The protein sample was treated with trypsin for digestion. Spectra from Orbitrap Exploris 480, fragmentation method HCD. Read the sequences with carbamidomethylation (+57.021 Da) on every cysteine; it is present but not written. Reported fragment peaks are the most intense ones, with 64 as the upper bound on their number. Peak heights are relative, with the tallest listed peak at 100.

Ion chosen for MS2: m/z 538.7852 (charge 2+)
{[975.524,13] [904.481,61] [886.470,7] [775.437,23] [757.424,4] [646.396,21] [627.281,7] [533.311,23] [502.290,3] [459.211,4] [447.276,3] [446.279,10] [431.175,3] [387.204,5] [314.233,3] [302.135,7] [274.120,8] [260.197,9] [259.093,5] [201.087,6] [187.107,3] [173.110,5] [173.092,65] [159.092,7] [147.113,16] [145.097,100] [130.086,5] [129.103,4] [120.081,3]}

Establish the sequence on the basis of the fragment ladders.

The neutral mass of the precursor (m/z 538.7852, 2+) is 1075.556 Da.

y series, reading in from the C-terminus, initial value water plus a proton (19.018):
y1 147.113: +128.095 = K
y2 260.197: +113.084 = L/I
y3 446.279: +186.082 = W
y4 533.311: +87.032 = S
y5 646.396: +113.085 = L/I
y6 775.437: +129.041 = E
y7 904.481: +129.044 = E
y8 975.524: +71.043 = A
Spacing between the final y ion and MH+: 101.04 = T

b series from the N-terminal end, starting value H+ (1.007):
b2 173.092: +172.085 = maybe A + T; order not shown
b3 302.135: +129.043 = E
b4 431.175: +129.040 = E

matched_peptide = TAEELSWIK; calculated_mass = 1075.555 Da. The masses do not tell L from I, so that choice is not read from the ladders.

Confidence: very high, 99%
Fragment assignments:
  145.097 a2
  173.092 b2
  904.481 y7
  775.437 y6
  533.311 y4
  646.396 y5
  147.113 y1
  975.524 y8
  446.279 y3
  260.197 y2
  274.120 int SW
  302.135 b3
  159.092 imm(W)
  886.470 y7-H2O
  201.087 int AE
  130.086 y1-NH3
  387.204 int LSW
  259.093 int EE
  129.103 y1-H2O
  757.424 y6-H2O
  459.211 int EELS
  431.175 b4